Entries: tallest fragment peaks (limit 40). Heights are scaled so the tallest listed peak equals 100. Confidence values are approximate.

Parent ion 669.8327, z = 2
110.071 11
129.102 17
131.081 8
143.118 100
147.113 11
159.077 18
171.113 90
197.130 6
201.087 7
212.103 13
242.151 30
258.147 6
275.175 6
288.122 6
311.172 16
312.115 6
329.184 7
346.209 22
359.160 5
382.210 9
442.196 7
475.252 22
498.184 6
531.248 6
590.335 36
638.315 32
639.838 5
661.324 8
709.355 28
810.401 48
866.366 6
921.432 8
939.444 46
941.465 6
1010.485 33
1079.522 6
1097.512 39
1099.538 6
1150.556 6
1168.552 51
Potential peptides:
1. AVASAETAYEAQK (99%)
Calculated mass: 1337.6463 Da
Share of listed intensity explained: 84%
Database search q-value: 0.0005
Specificity: one end was not made by the enzyme
Ions assigned: 129.102: y1-18, 131.081: AS-28 internal, 143.118: a2, 147.113: y1, 159.077: AS internal, 171.113: b2, 201.087: AE internal, 242.151: b3, 258.147: y2-17, 275.175: y2, 288.122: SAE internal, 311.172: b4-18, 329.184: b4, 346.209: y3, 359.160: ASAE internal, 382.210: b5-18, 475.252: y4, 638.315: y5, 661.324: p-17(2+), 709.355: y6, 810.401: y7, 921.432: y8-18, 939.444: y8, 1010.485: y9, 1097.512: y10, 1168.552: y11

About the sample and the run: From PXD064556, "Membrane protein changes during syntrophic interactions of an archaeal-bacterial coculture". Species in the dataset: Nitratidesulfovibrio vulgaris str. Hildenborough and Methanococcus maripaludis S2. Sample conditions: treatment: monoculture; material: whole cells; medium: CCMA medium, anaerobic, 37 °C; time: stationary phase. Digestion: trypsin. Run on Orbitrap Exploris 480, fragmented with HCD.